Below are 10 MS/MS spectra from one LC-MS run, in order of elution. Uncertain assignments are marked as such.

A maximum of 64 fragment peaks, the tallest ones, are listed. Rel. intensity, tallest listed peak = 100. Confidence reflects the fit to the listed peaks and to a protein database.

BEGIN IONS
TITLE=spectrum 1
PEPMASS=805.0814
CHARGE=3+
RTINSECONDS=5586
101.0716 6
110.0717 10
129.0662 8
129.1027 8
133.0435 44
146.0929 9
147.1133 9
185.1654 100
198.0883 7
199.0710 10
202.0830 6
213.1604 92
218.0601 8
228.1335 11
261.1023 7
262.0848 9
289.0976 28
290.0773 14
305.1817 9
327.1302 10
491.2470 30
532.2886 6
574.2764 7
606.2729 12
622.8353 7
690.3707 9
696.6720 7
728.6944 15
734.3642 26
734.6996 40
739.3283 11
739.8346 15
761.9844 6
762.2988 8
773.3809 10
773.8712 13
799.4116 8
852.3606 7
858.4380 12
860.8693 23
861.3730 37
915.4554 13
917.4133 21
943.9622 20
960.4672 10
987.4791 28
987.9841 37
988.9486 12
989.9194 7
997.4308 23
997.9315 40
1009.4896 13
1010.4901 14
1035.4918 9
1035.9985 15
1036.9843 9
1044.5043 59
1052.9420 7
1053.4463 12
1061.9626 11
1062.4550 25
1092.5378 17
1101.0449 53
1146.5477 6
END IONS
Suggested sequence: LVINSGNGAVEDRKPSGLN(+0.98)GEASK
Match confidence: 0.99
Labelled peaks: internal GA-CO = 101.0716 | internal GA = 129.0662 | y1-H2O = 129.1027 | y1 = 147.1133 | a2 = 185.1654 | internal NS = 202.0830 | b2 = 213.1604 | internal IN = 228.1335 | y3 = 305.1817 | y5 = 491.2470 | y6 = 606.2729 | y12^2 = 622.8353 | y21^3 = 696.6720 | y22^3 = 734.3642 | y22^3 iso1 = 734.6996 | p-NH3^3 = 799.4116 | y17^2 = 858.4380 | y18^2 = 915.4554 | y19^2 = 943.9622 | y10 = 960.4672 | y20^2 = 987.4791 | y20^2 iso1 = 987.9841 | y21-H2O^2 = 1035.4918 | y21-NH3^2 = 1035.9985 | y21^2 = 1044.5043 | y22-NH3^2 = 1092.5378 | y22^2 = 1101.0449

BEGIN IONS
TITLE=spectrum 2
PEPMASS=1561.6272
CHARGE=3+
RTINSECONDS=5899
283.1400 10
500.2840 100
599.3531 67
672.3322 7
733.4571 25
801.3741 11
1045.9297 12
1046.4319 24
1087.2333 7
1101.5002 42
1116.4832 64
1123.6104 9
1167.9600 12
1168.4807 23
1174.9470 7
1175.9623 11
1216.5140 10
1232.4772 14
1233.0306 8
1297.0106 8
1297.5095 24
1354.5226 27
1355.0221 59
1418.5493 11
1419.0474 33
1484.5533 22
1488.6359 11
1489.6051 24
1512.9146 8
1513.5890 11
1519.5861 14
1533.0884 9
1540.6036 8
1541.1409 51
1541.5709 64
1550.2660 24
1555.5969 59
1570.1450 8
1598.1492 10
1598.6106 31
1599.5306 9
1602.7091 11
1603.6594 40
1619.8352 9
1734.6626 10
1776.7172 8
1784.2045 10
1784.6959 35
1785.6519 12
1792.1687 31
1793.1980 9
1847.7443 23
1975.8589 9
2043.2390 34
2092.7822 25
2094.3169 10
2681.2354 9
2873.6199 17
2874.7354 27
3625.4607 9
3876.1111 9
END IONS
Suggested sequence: RKEEEEAEDKEDDEDKDEDEEDEEDKEEDEEEDVPGQAK
Match confidence: 0.90
Labelled peaks: internal PGQ = 283.1400 | y5 = 500.2840 | y6 = 599.3531 | b5 = 672.3322 | b6 = 801.3741 | b17^2 = 1045.9297 | b17^2 iso1 = 1046.4319 | y10 = 1101.5002 | b9 = 1116.4832 | b19^2 = 1167.9600 | y11 = 1216.5140 | b20^2 = 1232.4772 | b21^2 = 1297.0106 | b21^2 iso1 = 1297.5095 | b22^2 = 1354.5226 | b22^2 iso1 = 1355.0221 | y24^2 = 1418.5493 | b23^2 = 1419.0474 | b12 = 1488.6359 | y26^2 = 1540.6036 | p-H2O^3 = 1555.5969 | y14 = 1602.7091 | b13 = 1603.6594 | y30^2 = 1784.2045 | y30^2 iso1 = 1784.6959 | b15 = 1847.7443 | b16 = 1975.8589

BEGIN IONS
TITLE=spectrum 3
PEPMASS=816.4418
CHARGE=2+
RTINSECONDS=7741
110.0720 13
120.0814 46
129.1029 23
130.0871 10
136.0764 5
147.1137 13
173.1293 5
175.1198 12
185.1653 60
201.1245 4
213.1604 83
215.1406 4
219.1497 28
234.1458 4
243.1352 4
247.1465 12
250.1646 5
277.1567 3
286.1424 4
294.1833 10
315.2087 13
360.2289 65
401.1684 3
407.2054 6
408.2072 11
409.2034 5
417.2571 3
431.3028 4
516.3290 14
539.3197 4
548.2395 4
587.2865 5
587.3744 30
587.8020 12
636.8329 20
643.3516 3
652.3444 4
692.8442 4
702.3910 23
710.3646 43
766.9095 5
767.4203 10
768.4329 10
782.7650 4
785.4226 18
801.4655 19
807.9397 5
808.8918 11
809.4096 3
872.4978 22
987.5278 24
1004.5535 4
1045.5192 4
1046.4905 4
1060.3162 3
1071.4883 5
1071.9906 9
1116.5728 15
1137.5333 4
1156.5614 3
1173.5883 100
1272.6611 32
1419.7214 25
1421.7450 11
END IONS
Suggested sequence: VIFVGEDAVDAGGVRK
Match confidence: 0.99
Labelled peaks: imm(F) = 120.0814 | y1-H2O = 129.1029 | y1-NH3 = 130.0871 | y1 = 147.1137 | a2 = 185.1653 | b2 = 213.1604 | internal FV-CO = 219.1497 | internal FV = 247.1465 | internal VGE = 286.1424 | b3 = 360.2289 | internal VGED = 401.1684 | y5 = 516.3290 | y13^2 = 636.8329 | y7 = 702.3910 | y14^2 = 710.3646 | y15^2 = 766.9095 | y8 = 801.4655 | p-NH3^2 = 807.9397 | y9 = 872.4978 | y10 = 987.5278 | b10 = 1045.5192 | b11 = 1116.5728 | y12-NH3 = 1156.5614 | b12 = 1173.5883 | y13 = 1272.6611 | y14 = 1419.7214

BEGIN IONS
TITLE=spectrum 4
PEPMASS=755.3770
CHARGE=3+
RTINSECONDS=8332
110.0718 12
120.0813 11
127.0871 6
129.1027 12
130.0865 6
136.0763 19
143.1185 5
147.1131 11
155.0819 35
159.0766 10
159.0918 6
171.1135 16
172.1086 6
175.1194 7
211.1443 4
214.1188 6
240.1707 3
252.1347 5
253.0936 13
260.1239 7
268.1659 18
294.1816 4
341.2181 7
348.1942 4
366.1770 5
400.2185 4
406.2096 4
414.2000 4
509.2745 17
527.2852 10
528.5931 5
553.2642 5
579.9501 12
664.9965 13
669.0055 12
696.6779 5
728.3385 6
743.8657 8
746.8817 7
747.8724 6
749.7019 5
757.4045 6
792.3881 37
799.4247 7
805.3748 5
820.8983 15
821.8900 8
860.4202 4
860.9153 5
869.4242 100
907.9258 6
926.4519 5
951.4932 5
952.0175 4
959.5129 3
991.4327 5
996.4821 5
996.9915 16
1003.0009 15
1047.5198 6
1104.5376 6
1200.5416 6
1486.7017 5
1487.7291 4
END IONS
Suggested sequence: TGTPGLPGPPGPM(+15.99)GPPGDRGFTGK
Match confidence: 0.85
Also possible: something else 0.15
Labelled peaks: imm(F) = 120.0813 | internal PG-CO = 127.0871 | y1-H2O = 129.1027 | y1-NH3 = 130.0865 | internal GL-CO = 143.1185 | y1 = 147.1131 | internal PG = 155.0819 | b2 = 159.0766 | internal GL = 171.1135 | internal LP = 211.1443 | internal PGP = 252.1347 | b3 = 260.1239 | internal PGL = 268.1659 | internal PGPPG = 406.2096 | b5 = 414.2000 | y5 = 509.2745 | b6 = 527.2852 | y21^3 = 669.0055 | y15^2 = 743.8657 | p-NH3^3 = 749.7019 | y16^2 = 792.3881 | y17^2 = 820.8983 | y18-H2O^2 = 860.4202 | y18-NH3^2 = 860.9153 | y18^2 = 869.4242 | y21^2 = 1003.0009 | y15 = 1486.7017

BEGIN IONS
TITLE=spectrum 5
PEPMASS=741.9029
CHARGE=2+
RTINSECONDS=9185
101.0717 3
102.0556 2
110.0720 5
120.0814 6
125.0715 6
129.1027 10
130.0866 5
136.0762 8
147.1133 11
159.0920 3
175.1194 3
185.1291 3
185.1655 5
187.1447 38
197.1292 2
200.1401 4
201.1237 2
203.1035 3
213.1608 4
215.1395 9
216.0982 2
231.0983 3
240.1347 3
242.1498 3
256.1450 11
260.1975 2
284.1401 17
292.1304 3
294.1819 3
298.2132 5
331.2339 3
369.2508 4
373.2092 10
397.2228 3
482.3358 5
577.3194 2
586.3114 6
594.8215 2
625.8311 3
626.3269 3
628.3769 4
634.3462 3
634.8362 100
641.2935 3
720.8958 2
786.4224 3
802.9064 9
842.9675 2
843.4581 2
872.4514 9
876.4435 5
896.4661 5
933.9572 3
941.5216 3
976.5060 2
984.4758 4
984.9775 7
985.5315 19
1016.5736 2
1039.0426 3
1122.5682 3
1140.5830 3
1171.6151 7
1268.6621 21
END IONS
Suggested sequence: TIPWLEDRVPQ(+0.98)K
Match confidence: 0.99
Labelled peaks: imm(E) = 102.0556 | y1-H2O = 129.1027 | y1-NH3 = 130.0866 | y1 = 147.1133 | imm(W) = 159.0920 | a2 = 187.1447 | b2-H2O = 197.1292 | b2 = 215.1395 | internal PW-CO = 256.1450 | internal PW = 284.1401 | b3-H2O = 294.1819 | y3 = 373.2092 | internal IPW = 397.2228 | y9^2 = 586.3114 | y10-H2O^2 = 625.8311 | y10-NH3^2 = 626.3269 | y5 = 628.3769 | y10^2 = 634.8362 | internal PWLED = 641.2935 | y7 = 872.4514 | y8 = 985.5315 | y9 = 1171.6151 | y10 = 1268.6621

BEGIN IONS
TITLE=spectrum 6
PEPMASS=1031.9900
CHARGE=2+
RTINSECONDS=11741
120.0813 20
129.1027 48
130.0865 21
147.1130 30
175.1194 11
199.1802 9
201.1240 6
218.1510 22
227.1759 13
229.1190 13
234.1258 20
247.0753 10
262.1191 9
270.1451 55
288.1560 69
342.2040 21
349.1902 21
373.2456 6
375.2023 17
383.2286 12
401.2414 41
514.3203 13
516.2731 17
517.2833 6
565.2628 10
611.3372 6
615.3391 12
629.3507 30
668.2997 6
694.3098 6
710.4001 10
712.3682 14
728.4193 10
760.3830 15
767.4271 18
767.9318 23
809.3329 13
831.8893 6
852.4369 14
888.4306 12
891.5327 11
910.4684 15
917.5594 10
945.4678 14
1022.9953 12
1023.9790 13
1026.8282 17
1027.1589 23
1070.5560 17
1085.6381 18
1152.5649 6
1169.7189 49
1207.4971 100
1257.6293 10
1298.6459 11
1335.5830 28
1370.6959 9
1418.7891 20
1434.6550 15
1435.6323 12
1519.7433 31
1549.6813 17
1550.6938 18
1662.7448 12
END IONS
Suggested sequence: SSILLDVKPWDDETDMAQ
Match confidence: 0.90
Labelled peaks: b3-H2O = 270.1451 | b3 = 288.1560 | internal LLD = 342.2040 | a4 = 373.2456 | b4-H2O = 383.2286 | b4 = 401.2414 | b5 = 514.3203 | b6-H2O = 611.3372 | b6 = 629.3507 | b7-H2O = 710.4001 | b7 = 728.4193 | p-H2O^2 = 1022.9953 | y14 = 1662.7448

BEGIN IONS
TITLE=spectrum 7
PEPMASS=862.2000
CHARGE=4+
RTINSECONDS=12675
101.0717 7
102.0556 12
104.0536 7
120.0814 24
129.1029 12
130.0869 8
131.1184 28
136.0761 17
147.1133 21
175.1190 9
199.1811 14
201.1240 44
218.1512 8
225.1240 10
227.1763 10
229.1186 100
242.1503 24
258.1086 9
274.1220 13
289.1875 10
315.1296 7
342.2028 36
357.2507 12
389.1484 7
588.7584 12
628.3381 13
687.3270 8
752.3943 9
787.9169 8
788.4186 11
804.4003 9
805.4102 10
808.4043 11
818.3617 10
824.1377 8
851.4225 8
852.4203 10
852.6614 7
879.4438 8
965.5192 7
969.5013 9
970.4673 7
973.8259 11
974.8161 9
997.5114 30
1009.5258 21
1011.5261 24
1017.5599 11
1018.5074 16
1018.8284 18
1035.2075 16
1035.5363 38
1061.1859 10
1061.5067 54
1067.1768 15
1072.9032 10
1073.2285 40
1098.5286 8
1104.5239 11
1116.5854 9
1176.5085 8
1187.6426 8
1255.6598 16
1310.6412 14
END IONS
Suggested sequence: VEIIANDQGNRITPSYVAFTPEGERLIGDAAK isolated at M+1
Match confidence: 0.65
Also possible: VEIIAN(+0.98)DQGNRITPSYVAFTPEGERLIGDAAK 0.10; VEIIANDQGN(+0.98)RITPSYVAFTPEGERLIGDAAK 0.10; VEIIANDQ(+0.98)GNRITPSYVAFTPEGERLIGDAAK 0.05
Labelled peaks, assuming the first: imm(Q) = 101.0717 | imm(E) = 102.0556 | imm(F) = 120.0814 | y1-H2O = 129.1029 | y1-NH3 = 130.0869 | imm(Y) = 136.0761 | y1 = 147.1133 | a2 = 201.1240 | y2 = 218.1512 | b2 = 229.1186 | internal DAA = 258.1086 | y3 = 289.1875 | internal GDAA = 315.1296 | b3 = 342.2028 | y12^2 = 628.3381 | y14^2 = 752.3943 | y15^2 = 787.9169 | y15^2 iso1 = 788.4186 | y27^3 = 973.8259 | y28^3 = 997.5114 | y29^3 = 1035.2075 | y29^3 iso1 = 1035.5363 | y30^3 = 1072.9032 | y30^3 iso1 = 1073.2285 | y22-NH3^2 = 1187.6426 | y12 = 1255.6598

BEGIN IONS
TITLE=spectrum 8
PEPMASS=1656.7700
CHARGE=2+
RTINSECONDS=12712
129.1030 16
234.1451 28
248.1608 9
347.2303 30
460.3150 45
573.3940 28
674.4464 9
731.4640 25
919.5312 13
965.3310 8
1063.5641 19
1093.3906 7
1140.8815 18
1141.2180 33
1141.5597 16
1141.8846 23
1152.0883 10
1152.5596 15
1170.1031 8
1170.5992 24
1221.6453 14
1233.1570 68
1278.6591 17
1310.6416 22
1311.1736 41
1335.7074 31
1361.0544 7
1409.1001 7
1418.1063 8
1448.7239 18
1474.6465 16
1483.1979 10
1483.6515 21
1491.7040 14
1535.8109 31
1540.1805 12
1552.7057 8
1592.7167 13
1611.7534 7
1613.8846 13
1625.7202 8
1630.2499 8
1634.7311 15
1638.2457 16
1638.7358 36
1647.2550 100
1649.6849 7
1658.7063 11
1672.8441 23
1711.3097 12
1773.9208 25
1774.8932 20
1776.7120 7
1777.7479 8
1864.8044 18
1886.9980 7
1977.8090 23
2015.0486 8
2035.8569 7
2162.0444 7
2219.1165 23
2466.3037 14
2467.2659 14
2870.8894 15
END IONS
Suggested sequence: EAESC(+57.02)DC(+57.02)LQGFQLTHSLGGGTGSGMGTLLLSK isolated at M+1
Match confidence: 0.90
Labelled peaks: y1-H2O = 129.1030 | y2 = 234.1451 | y3 = 347.2303 | y4 = 460.3150 | y5 = 573.3940 | y6 = 674.4464 | y7 = 731.4640 | y9 = 919.5312 | b8 = 965.3310 | y11 = 1063.5641 | b9 = 1093.3906 | y13 = 1221.6453 | y14 = 1278.6591 | y26^2 = 1310.6416 | y15 = 1335.7074 | b27-H2O^2 = 1361.0544 | b28-NH3^2 = 1418.1063 | b29-NH3^2 = 1474.6465 | y29-NH3^2 = 1483.1979 | y29^2 = 1491.7040 | y17 = 1535.8109 | p-H2O^2 = 1647.2550 | y18 = 1672.8441 | y19 = 1773.9208 | b15 = 1776.7120 | y20 = 1886.9980 | y21 = 2015.0486 | y23 = 2219.1165

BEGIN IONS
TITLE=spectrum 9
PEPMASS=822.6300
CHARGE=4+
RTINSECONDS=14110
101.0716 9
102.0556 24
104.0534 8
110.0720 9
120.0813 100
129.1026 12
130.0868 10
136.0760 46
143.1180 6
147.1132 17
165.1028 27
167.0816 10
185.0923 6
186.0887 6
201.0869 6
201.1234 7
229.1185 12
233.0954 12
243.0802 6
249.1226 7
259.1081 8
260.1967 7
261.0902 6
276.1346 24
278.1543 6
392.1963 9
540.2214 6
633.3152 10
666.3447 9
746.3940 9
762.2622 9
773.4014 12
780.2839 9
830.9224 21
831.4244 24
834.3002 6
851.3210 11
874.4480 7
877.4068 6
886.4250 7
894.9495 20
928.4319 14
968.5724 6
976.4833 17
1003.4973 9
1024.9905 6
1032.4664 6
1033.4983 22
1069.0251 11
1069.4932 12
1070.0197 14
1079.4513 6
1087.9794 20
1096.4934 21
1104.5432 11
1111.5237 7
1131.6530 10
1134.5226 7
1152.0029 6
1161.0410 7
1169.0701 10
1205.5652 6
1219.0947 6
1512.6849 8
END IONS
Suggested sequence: EMEENFAVEAANYQDTIGRLQDEIQNMK isolated at M+1
Match confidence: 0.90
Labelled peaks: imm(Q) = 101.0716 | a1 = 102.0556 | imm(M) = 104.0534 | imm(F) = 120.0813 | y1-H2O = 129.1026 | y1-NH3 = 130.0868 | imm(Y) = 136.0760 | y1 = 147.1132 | internal AN = 186.0887 | internal EA = 201.0869 | internal VE-CO = 201.1234 | internal VE = 229.1185 | a2 = 233.0954 | b2-H2O = 243.0802 | b2 = 261.0902 | y2 = 278.1543 | y3 = 392.1963 | y11^2 = 666.3447 | b6-H2O = 762.2622 | y13^2 = 773.4014 | b6 = 780.2839 | y14^2 = 830.9224 | y14^2 iso1 = 831.4244 | b7-NH3 = 834.3002 | b7 = 851.3210 | y7 = 877.4068 | y15-NH3^2 = 886.4250 | y15^2 = 894.9495 | y16^2 = 976.4833 | y17-NH3^2 = 1024.9905 | y17^2 = 1033.4983 | y18^2 = 1069.0251 | b9 = 1079.4513 | y19^2 = 1104.5432 | y20^2 = 1169.0701 | b21^2 = 1205.5652

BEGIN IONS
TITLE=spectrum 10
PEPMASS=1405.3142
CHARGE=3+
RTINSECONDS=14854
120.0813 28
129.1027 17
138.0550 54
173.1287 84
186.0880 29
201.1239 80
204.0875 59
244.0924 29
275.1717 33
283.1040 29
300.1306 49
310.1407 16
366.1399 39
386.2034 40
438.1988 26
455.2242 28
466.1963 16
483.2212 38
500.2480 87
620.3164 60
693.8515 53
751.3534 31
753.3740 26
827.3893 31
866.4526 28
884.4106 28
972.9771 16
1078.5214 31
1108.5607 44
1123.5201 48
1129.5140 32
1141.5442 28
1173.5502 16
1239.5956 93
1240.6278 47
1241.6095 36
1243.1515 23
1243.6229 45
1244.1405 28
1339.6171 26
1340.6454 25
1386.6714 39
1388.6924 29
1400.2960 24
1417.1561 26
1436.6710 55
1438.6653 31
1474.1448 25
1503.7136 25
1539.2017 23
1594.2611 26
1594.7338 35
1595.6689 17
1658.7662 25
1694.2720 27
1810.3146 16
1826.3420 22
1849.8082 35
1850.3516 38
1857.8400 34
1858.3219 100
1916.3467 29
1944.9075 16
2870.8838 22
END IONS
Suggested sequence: SLGQNPTEAELQDMINEVDADGNGTIDFPEFLTM(+15.99)MARK
Match confidence: 0.45
Also possible: SLGQNPTEAELQDMINEVDADGNGTIDFPEFLTMM(+15.99)ARK 0.40
Labelled peaks, assuming the first: imm(F) = 120.0813 | y1-H2O = 129.1027 | a2 = 173.1287 | b2 = 201.1239 | internal ADG = 244.0924 | internal GQN = 300.1306 | b4 = 386.2034 | b5-NH3 = 483.2212 | b5 = 500.2480 | y10^2 = 620.3164 | y11^2 = 693.8515 | y12^2 = 751.3534 | y6 = 753.3740 | b8 = 827.3893 | y7 = 866.4526 | b11-NH3 = 1123.5201 | y11 = 1386.6714 | y28^2 = 1594.2611 | y29^2 = 1658.7662 | y30^2 = 1694.2720 | y33^2 = 1857.8400

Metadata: The material is from Homo sapiens. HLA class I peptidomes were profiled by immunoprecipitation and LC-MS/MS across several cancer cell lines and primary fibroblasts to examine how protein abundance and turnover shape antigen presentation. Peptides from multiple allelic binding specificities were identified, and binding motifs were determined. Sample conditions: material: cells; extract: HLA class I bound peptides (immunoprecipitation); fraction: SCX fraction 2. MS2 fragmentation method: HCD.